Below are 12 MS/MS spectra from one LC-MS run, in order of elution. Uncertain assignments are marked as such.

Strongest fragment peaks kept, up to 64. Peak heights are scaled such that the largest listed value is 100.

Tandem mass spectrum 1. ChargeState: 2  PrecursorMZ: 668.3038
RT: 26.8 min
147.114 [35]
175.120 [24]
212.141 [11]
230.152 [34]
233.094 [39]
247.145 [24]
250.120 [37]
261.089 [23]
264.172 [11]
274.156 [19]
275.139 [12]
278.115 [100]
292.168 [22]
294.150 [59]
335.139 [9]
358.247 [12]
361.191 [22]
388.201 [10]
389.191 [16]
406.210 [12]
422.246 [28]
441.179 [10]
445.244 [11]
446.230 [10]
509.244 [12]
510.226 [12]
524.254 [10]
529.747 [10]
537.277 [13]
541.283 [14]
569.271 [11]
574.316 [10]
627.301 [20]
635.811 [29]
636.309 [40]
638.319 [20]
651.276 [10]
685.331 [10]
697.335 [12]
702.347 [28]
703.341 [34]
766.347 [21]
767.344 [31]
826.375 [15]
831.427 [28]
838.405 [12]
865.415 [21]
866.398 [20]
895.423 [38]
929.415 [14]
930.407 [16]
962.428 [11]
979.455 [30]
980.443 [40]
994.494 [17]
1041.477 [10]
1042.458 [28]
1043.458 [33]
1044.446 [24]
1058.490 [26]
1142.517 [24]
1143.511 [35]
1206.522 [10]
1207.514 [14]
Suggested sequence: KYNYGAETNM(+15.99)K isolated at M+1
Posterior probability: 0.45
Close rivals: KYNYGAETN(+0.98)M(+15.99)K [0.40]
Either deamidation, or the instrument picked a heavier isotope.
Peak labels, taking the likeliest candidate: 147.114 = y1 | 294.150 = y2 | 509.244 = y4 | 766.347 = y7 | 929.415 = y8 | 1043.458 = y9 | 1206.522 = y10 | 292.168 = b2 | 406.210 = b3 | 569.271 = b4 | 697.335 = b6 | 826.375 = b7 | 1041.477 = b9 | 230.152 = y2-CH4SO | 445.244 = y4-CH4SO | 702.347 = y7-CH4SO | 865.415 = y8-CH4SO | 979.455 = y9-CH4SO | 1142.517 = y10-CH4SO | 274.156 = b2-H2O | 275.139 = b2-NH3 | 388.201 = b3-H2O | 389.191 = b3-NH3 | 264.172 = a2 | 541.283 = a4 | 635.811 = prec-CH4SO^2 | 335.139 = internal NYG | 441.179 = internal YNY | 636.309 = prec-CH4SO^2 M+1 | 767.344 = y7 M+1 | 1143.511 = y10-CH4SO M+1

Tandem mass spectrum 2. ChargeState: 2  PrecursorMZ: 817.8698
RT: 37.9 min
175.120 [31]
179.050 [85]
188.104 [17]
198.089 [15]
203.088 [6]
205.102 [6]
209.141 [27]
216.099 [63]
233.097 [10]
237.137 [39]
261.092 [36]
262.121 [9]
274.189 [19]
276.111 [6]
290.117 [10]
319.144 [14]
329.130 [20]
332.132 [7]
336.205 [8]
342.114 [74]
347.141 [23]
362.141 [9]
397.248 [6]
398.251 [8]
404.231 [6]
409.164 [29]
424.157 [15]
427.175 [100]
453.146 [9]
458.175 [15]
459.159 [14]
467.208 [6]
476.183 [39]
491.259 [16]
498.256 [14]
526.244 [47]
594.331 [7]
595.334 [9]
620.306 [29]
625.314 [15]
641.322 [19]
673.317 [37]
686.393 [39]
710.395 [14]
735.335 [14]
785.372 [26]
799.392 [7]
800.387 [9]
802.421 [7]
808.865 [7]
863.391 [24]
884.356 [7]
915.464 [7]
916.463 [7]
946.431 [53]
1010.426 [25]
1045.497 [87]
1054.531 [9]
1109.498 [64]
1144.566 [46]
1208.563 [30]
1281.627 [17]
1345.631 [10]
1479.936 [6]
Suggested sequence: SW(+15.99)HVVM(+15.99)QDESTQR
Posterior probability: 0.75
Peak labels: 175.120 = y1 | 404.231 = y3 | 491.259 = y4 | 620.306 = y5 | 735.335 = y6 | 863.391 = y7 | 1010.426 = y8 | 1109.498 = y9 | 1208.563 = y10 | 1345.631 = y11 | 673.317 = y11^2 | 290.117 = b2 | 427.175 = b3 | 526.244 = b4 | 625.314 = b5 | 946.431 = y8-CH4SO | 1045.497 = y9-CH4SO | 1144.566 = y10-CH4SO | 1281.627 = y11-CH4SO | 641.322 = y11-CH4SO^2 | 409.164 = b3-H2O | 262.121 = a2 | 808.865 = prec-H2O^2 | 336.205 = internal HVV

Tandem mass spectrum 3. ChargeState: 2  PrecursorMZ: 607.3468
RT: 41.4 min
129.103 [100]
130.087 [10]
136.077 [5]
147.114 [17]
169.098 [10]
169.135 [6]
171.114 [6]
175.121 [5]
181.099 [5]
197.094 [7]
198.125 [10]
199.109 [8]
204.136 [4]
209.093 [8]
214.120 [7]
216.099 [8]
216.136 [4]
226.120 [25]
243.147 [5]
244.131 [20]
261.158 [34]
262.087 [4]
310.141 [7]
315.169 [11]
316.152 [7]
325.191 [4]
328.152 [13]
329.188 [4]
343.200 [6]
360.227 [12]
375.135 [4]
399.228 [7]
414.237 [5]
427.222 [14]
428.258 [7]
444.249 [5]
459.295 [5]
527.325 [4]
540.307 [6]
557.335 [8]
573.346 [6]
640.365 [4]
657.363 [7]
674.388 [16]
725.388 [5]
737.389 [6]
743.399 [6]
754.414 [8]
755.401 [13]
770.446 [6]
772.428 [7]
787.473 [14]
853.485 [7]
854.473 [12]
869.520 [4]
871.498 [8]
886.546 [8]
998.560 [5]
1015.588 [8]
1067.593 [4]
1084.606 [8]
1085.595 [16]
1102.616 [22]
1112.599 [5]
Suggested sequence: not identified

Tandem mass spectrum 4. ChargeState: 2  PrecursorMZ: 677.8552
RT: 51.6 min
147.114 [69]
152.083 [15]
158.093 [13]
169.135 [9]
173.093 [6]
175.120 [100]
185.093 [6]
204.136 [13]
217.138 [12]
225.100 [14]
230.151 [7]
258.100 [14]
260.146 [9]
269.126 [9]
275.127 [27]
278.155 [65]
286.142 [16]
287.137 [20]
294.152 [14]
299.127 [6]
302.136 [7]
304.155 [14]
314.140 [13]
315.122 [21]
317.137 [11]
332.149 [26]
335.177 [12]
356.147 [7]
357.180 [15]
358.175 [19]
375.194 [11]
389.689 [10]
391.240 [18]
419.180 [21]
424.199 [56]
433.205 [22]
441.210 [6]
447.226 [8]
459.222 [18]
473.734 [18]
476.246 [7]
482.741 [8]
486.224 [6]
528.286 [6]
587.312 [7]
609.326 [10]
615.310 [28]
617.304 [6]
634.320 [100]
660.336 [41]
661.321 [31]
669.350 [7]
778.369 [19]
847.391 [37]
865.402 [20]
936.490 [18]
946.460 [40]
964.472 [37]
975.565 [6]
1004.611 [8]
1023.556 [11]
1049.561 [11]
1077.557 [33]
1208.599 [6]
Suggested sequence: HH(+57.02)SPVYSVIMK
Posterior probability: 0.70
Peak labels: 147.114 = y1 | 278.155 = y2 | 391.240 = y3 | 1023.556 = y9 | 609.326 = y10^2 | 332.149 = b2 | 419.180 = b3 | 615.310 = b5 | 778.369 = b6 | 389.689 = b6^2 | 865.402 = b7 | 433.205 = b7^2 | 964.472 = b8 | 482.741 = b8^2 | 1077.557 = b9 | 1208.599 = b10 | 260.146 = y2-H2O | 314.140 = b2-H2O | 847.391 = b7-H2O | 424.199 = b7-H2O^2 | 946.460 = b8-H2O | 473.734 = b8-H2O^2 | 304.155 = a2 | 587.312 = a5 | 1049.561 = a9 | 185.093 = internal SP | 447.226 = internal SPVY

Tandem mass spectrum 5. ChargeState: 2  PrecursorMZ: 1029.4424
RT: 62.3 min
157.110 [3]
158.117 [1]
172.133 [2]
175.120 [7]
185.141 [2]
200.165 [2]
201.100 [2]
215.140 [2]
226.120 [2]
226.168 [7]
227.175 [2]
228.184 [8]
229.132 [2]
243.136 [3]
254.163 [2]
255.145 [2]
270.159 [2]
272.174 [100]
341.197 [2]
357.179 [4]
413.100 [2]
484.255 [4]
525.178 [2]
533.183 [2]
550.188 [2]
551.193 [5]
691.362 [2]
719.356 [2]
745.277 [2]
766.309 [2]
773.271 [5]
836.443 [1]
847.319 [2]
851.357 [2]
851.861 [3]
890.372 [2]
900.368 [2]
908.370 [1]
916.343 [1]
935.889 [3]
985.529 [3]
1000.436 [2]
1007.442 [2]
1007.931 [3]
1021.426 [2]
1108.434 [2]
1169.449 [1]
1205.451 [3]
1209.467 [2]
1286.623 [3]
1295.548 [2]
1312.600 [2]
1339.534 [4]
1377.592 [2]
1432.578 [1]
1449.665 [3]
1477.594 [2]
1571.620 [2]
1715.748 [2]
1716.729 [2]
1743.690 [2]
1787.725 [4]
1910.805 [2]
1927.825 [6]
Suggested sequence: LENPQHGNFNEQLPDPR with an iron(III) ion in place of three protons (+52.911 Da); the site is not settled
Posterior probability: 0.40
Peak labels: 175.120 = y1 | 272.174 = y2 | 484.255 = y4 | 1339.534 = y11 | 851.357 = y14^2 | 908.370 = y15^2 | 243.136 = b2 | 357.179 = b3 | 719.356 = b6 | 157.110 = y1-H2O | 254.163 = y2-H2O | 255.145 = y2-NH3 | 215.140 = a2 | 691.362 = a6 | 226.120 = internal PQ | 851.861 = y14^2 M+1

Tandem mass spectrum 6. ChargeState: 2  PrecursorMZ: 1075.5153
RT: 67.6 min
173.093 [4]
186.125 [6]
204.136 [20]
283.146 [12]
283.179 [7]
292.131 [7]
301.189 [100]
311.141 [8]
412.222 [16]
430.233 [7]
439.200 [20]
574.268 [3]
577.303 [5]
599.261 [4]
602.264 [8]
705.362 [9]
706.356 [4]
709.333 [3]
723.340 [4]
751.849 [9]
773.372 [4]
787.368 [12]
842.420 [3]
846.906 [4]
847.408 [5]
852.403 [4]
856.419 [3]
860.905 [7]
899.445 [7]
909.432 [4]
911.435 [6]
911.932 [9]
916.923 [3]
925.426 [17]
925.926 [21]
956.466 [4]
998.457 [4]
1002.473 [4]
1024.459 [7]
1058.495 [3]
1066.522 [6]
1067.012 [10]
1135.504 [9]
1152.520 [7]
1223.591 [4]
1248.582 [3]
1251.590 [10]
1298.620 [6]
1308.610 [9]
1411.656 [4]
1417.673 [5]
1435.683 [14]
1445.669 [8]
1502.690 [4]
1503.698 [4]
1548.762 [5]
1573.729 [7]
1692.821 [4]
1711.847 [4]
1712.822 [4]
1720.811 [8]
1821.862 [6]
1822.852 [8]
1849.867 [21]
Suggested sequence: not identified

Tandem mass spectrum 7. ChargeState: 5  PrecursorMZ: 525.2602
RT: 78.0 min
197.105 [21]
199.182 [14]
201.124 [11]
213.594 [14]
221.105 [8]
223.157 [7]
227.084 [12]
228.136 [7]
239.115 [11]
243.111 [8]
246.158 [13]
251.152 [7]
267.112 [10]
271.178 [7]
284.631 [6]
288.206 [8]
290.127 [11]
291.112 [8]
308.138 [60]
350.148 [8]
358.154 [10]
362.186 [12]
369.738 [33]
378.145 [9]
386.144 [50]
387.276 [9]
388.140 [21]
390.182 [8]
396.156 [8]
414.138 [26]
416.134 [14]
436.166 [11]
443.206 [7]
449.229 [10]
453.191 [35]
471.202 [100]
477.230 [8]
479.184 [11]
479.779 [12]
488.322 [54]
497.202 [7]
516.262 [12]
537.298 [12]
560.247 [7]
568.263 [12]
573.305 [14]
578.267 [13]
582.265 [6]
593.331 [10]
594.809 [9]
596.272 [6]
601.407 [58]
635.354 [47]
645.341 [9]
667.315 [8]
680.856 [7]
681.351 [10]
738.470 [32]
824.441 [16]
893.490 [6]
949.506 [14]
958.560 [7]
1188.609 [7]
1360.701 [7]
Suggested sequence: (+42.01)-HQYPVEEHTVATDDGYHLTVLR
Posterior probability: 0.85
Peak labels: 288.206 = y2 | 387.276 = y3 | 488.322 = y4 | 601.407 = y5 | 738.470 = y6 | 369.738 = y6^2 | 958.560 = y8 | 479.779 = y8^2 | 537.298 = y9^2 | 1188.609 = y10 | 594.809 = y10^2 | 645.341 = y11^2 | 1360.701 = y12 | 680.856 = y12^2 | 308.138 = b2 | 471.202 = b3 | 568.263 = b4 | 284.631 = b4^2 | 582.265 = b9^2 | 271.178 = y2-NH3 | 290.127 = b2-H2O | 291.112 = b2-NH3 | 453.191 = b3-H2O | 443.206 = a3 | 201.124 = internal TV | 221.105 = internal HT-H2O | 223.157 = internal HL-CO | 239.115 = internal HT | 251.152 = internal HL | 267.112 = internal EH | 358.154 = internal GYH | 378.145 = internal EEH-H2O | 396.156 = internal EEH | 497.202 = internal EEHT | 681.351 = y12^2 M+1

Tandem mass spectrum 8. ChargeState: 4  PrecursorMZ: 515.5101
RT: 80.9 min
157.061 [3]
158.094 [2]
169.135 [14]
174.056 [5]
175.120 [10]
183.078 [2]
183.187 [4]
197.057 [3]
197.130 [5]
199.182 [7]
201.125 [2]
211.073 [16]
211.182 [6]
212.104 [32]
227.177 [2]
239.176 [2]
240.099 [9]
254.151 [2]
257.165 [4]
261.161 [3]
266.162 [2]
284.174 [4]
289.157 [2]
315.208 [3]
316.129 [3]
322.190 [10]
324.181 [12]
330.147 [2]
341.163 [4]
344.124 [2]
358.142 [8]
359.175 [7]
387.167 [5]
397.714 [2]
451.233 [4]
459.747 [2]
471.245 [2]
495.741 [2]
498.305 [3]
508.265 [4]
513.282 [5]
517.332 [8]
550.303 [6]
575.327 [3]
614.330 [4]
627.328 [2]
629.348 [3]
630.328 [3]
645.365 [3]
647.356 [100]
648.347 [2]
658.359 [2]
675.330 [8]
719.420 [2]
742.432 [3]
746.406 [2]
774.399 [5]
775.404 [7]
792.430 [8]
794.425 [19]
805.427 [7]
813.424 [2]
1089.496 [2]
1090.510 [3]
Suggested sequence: VAYHFGVPVGAEW(+31.99)TGTAHK
Posterior probability: 0.35
Peak labels: 284.174 = y2 | 513.282 = y5 | 614.330 = y6 | 1089.496 = y10 | 675.330 = b6 | 774.399 = b7 | 266.162 = y2-H2O | 746.406 = a7

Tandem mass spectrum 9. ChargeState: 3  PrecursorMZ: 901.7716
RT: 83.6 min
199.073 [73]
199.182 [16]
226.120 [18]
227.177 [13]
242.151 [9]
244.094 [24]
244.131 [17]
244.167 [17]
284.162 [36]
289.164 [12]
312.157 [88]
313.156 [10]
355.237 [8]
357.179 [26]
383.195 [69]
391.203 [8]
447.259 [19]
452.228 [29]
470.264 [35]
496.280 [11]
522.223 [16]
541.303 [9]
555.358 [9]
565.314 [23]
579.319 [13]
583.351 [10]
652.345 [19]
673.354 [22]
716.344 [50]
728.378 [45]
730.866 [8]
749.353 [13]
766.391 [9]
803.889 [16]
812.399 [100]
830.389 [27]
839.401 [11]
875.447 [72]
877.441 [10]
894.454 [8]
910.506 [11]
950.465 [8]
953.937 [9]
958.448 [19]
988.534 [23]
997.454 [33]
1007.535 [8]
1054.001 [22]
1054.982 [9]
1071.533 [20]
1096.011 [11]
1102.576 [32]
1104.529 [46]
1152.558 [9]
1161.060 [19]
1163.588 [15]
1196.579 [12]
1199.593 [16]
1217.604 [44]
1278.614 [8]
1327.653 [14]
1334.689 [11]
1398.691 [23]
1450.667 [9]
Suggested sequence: (+26.02)-DGLALTLSNDVQGDDGRPAYGDGKDK
Posterior probability: 0.85
Peak labels: 447.259 = y4 | 950.465 = y9 | 1163.588 = y11 | 1278.614 = y12 | 1450.667 = y14 | 839.401 = y16^2 | 953.937 = y18^2 | 997.454 = y19^2 | 1054.001 = y20^2 | 1104.529 = y21^2 | 1161.060 = y22^2 | 1196.579 = y23^2 | 199.073 = b2 | 312.157 = b3 | 383.195 = b4 | 496.280 = b5 | 244.131 = y2-H2O | 830.389 = y16-H2O^2 | 1096.011 = y21-NH3^2 | 1152.558 = y22-NH3^2 | 579.319 = b6-H2O | 284.162 = a3 | 242.151 = internal GLA | 355.237 = internal GLAL

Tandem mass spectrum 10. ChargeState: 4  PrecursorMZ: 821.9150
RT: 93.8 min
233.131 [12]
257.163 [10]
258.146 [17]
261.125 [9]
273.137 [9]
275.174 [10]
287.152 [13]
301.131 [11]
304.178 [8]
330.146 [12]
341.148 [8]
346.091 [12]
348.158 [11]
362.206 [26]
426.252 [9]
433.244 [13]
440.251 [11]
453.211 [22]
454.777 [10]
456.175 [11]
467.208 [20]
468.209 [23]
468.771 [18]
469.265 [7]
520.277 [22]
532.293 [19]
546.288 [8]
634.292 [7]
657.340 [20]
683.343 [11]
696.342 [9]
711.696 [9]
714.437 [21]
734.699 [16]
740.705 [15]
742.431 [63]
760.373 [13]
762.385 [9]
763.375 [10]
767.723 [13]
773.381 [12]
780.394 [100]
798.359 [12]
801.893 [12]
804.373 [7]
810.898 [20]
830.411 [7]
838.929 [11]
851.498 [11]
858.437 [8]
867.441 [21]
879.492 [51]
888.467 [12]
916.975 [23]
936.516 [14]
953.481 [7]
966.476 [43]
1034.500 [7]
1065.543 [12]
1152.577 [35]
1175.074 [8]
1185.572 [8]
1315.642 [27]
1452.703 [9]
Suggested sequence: FRVEPLHPDQD(+57.02)QTLVHYSVWPYSASQK
Posterior probability: 0.60
Close rivals: FRVEPLHPD(+57.02)QDQTLVHYSVWPYSASQK [0.05]; FRVEPLH(+57.02)PDQDQTLVHYSVWPYSASQK [0.05]
The doubt is over which residue is modified.
Peak labels, taking the likeliest candidate: 275.174 = y2 | 362.206 = y3 | 433.244 = y4 | 520.277 = y5 | 683.343 = y6 | 780.394 = y7 | 966.476 = y8 | 1065.543 = y9 | 1152.577 = y10 | 1315.642 = y11 | 1452.703 = y12 | 304.178 = b2 | 532.293 = b4 | 742.431 = b6 | 879.492 = b7 | 440.251 = b7^2 | 546.288 = b9^2 | 696.342 = b11^2 | 760.373 = b12^2 | 810.898 = b13^2 | 867.441 = b14^2 | 916.975 = b15^2 | 657.340 = b16^3 | 711.696 = b17^3 | 740.705 = b18^3 | 257.163 = y2-H2O | 258.146 = y2-NH3 | 762.385 = y7-H2O | 763.375 = y7-NH3 | 287.152 = b2-NH3 | 801.893 = b13-H2O^2 | 858.437 = b14-H2O^2 | 714.437 = a6 | 851.498 = a7 | 233.131 = internal PY-CO | 261.125 = internal PY | 273.137 = internal HY-CO | 301.131 = internal HY | 330.146 = internal PYS-H2O | 341.148 = internal PDQ | 348.158 = internal PYS | 634.292 = internal PYSASQ

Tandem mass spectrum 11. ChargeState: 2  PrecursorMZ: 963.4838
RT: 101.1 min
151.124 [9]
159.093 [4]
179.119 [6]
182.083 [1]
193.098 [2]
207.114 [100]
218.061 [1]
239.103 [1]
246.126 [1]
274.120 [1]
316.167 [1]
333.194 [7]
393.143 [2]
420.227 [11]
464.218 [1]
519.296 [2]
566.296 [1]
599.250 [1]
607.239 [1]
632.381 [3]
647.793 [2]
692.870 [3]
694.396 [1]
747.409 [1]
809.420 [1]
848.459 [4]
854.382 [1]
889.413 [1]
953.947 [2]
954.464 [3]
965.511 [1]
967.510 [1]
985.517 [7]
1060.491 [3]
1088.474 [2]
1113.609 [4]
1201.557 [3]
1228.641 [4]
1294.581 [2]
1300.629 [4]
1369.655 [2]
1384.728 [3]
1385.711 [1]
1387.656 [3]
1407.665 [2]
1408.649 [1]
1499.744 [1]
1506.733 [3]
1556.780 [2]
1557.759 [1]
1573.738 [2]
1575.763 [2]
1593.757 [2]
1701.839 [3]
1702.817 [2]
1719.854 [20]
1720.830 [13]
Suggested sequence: unidentified

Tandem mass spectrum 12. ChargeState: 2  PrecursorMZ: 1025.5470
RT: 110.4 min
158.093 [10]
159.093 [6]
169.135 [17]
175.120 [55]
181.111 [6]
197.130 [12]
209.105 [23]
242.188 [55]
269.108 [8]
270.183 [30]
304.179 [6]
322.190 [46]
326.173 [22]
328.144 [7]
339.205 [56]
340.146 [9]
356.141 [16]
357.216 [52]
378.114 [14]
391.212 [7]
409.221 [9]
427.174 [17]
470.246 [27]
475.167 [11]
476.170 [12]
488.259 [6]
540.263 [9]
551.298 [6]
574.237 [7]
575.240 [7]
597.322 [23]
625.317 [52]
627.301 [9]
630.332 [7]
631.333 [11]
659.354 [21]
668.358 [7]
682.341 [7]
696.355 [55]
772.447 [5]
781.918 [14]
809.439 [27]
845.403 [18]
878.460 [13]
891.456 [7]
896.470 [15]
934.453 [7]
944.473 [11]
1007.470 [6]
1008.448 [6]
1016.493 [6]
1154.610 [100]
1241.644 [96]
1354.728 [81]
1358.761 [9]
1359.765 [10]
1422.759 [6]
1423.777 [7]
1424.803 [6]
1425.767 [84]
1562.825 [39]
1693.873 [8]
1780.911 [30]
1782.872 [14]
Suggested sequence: (+57.02)-IVSMHALSPIVYMNYVR
Posterior probability: 0.40
Peak labels: 175.120 = y1 | 551.298 = y4 | 682.341 = y5 | 845.403 = y6 | 944.473 = y7 | 1154.610 = y9 | 1241.644 = y10 | 1354.728 = y11 | 1425.767 = y12 | 1562.825 = y13 | 781.918 = y13^2 | 1693.873 = y14 | 1780.911 = y15 | 270.183 = b2 | 357.216 = b3 | 488.259 = b4 | 625.317 = b5 | 696.355 = b6 | 809.439 = b7 | 896.470 = b8 | 158.093 = y1-NH3 | 339.205 = b3-H2O | 470.246 = b4-H2O | 878.460 = b8-H2O | 242.188 = a2 | 597.322 = a5 | 668.358 = a6 | 181.111 = internal HA-CO | 209.105 = internal HA | 269.108 = internal MH | 322.190 = internal HAL | 340.146 = internal MHA | 356.141 = internal SMH | 409.221 = internal HALS

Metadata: The sample originates from Bombyx mori. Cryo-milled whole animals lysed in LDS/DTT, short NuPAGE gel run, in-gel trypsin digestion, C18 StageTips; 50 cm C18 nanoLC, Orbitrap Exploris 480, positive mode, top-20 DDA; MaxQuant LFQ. Conditions of this sample: material: whole animal; time: egg, freshly laid (white); stage: egg. Protein digestion was performed with trypsin. The spectra come from Orbitrap Exploris 480, and fragmentation was by HCD.